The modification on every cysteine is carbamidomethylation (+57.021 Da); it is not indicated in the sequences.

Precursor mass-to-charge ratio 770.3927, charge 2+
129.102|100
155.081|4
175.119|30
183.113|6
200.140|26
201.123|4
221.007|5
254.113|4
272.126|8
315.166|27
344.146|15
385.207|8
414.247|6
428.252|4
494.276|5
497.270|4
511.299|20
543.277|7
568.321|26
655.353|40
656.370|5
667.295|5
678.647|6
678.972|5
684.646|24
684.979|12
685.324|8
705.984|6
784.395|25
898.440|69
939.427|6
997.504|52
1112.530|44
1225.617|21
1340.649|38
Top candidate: AKDLDVNESGPPAAR
Reliability: 99%
Alternative assignments: none found
Modifications: none; Molecular formula: C64H106N20O24; Precursor error: +1.3 ppm; Precursor neutral mass: 1538.771 Da; Residues whose order the peaks leave open: A1-K2, P12-A14
Interpreted peaks: {"y1": 175.119, "y4": 414.247, "y5": 511.299, "y6": 568.321, "y7": 655.353, "y8": 784.395, "y9": 898.440, "y10": 997.504, "y11": 1112.530, "y12": 1225.617, "y13": 1340.649, "b2": 200.140, "b3": 315.166, "b4": 428.252, "b5": 543.277, "y5-NH3": 494.276, "b2-NH3": 183.113, "int. GP": 155.081, "int. DLD": 344.146}

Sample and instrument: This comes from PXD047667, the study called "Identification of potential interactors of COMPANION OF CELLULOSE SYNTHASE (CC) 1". The biological material was derived from Arabidopsis thaliana. Peptides were produced with trypsin as the protease. Spectra from Q Exactive HF, fragmentation method HCD.